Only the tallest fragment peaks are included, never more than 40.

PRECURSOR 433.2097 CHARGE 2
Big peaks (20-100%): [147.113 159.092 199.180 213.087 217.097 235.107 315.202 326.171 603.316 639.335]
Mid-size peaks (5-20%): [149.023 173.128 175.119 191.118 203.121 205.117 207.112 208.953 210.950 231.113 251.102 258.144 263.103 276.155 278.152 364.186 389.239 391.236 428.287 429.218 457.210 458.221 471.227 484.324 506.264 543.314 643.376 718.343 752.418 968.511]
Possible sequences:
1) FDPDLMK 99%
Mods: none; Formula: C39H60N8O12S; Backbone bonds with an ion: 6 of 6; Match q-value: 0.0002; Protein match: Nuclear RNA export factor 7 (Nxf7, Q80SZ6); Position in protein: 237-243; Organism: Mus musculus; Observed mass: 864.405 Da; Residues the ladder does not order: none
Fragment assignments: {"y_1": 147.113, "a_2": 235.107, "b_2": 263.103, "y_2": 278.152, "internal-PDL": 326.171, "y_3": 391.236, "internal-PDLM": 457.210, "y_4": 506.264, "y_5": 603.316, "y_6": 718.343}

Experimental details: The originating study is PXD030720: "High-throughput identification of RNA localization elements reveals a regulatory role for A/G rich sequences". The material is from Mus musculus. Sample conditions: material: RNA pull-down eluate from differentiated neuronal cell lysate; extract: desthiobiotinylated RNA affinity purification. Digestion was done with trypsin. Mass spectrometer: Q Exactive HF. The peak lists were processed by MaxQuant, which moves fragments of known charge to their 1+ m/z.